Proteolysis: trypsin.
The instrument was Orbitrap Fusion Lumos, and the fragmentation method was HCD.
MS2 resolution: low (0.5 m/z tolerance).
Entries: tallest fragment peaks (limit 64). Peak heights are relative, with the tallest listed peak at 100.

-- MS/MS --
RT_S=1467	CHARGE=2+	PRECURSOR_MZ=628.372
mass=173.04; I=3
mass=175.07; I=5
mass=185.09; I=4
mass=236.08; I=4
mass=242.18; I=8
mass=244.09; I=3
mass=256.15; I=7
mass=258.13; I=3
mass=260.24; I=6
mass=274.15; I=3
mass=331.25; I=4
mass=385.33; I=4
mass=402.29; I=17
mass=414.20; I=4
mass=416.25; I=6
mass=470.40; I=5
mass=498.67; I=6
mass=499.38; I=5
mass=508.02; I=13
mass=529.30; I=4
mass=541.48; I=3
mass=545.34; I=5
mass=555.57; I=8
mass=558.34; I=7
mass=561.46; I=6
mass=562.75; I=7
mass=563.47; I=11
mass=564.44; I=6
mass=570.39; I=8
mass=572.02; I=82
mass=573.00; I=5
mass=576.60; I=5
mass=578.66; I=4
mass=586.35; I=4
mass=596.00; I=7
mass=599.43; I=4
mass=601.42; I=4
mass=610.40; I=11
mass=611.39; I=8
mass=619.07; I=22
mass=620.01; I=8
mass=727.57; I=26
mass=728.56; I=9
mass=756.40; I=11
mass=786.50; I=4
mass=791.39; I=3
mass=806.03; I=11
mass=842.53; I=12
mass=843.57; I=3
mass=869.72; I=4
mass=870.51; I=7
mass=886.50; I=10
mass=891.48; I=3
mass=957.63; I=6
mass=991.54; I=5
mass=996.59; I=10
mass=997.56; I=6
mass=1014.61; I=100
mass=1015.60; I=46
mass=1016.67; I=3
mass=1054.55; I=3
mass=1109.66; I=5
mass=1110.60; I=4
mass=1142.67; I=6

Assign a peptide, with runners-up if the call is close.
IKGDDTRPLLK (high)

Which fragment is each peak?
260.24 -> y2, 470.40 -> y4, 727.57 -> y6, 842.53 -> y7, 957.63 -> y8, 1014.61 -> y9, 508.02 -> y9++, 1142.67 -> y10, 572.02 -> y10++, 414.20 -> b4, 529.30 -> b5, 786.50 -> b7, 996.59 -> b9, 1109.66 -> b10, 555.57 -> b10++, 728.56 -> y6 isotope, 843.57 -> y7 isotope, 1015.60 -> y9 isotope, 1110.60 -> b10 isotope